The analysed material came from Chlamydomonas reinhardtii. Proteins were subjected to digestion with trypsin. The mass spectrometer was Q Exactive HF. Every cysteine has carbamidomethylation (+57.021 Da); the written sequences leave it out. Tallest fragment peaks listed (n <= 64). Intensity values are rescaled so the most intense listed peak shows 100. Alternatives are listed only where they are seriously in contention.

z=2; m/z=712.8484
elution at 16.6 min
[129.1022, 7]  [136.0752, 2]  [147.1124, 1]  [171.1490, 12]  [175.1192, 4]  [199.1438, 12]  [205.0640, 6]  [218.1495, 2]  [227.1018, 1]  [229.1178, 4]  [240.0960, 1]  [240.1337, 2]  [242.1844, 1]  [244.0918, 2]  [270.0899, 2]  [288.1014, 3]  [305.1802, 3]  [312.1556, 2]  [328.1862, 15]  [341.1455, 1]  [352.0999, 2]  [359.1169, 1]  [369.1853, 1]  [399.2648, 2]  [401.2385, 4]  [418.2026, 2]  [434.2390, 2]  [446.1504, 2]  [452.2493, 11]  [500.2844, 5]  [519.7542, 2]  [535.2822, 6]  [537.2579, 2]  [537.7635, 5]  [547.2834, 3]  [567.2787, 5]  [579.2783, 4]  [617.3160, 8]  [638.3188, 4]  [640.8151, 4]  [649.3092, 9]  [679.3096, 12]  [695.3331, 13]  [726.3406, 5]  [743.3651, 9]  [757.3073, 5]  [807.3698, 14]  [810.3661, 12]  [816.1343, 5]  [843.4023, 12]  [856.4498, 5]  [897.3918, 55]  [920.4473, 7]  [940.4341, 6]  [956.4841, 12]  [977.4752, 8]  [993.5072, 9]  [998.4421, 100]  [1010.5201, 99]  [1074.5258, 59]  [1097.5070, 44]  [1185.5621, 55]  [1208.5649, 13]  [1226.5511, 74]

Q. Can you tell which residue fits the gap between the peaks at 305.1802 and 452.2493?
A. The gap equals 147.0691 and corresponds to phenylalanine (F), which has a residue mass of 147.0684.

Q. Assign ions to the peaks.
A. y(1) at 147.1124, y(2) at 218.1495, y(3) at 305.1802, y(4) at 452.2493, y(5) at 567.2787, y(6) at 695.3331, y(7) at 810.3661, y(8) at 897.3918, y(9) at 998.4421, y(10) at 1097.5070, y(11) at 1226.5511, b(2) at 199.1438, b(3) at 328.1862, y(1)-H2O at 129.1022, y(4)-H2O at 434.2390, a(2) at 171.1490, int. VE at 229.1178, int. DQ at 244.0918, int. DQD at 359.1169, int. SDQD at 446.1504

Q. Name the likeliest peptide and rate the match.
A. VVEVTSDQDFSAK
Confidence: almost certain, 99%

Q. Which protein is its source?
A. Thioredoxin o (TRXo, Q84XS0), residues 42 to 54.

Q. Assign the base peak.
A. m/z 998.4421 is assigned as y(9), that is, the last 9 residues (TSDQDFSAK), charge 1+.

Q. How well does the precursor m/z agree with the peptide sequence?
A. Error -0.6 ppm vs. calculated m/z 712.8488.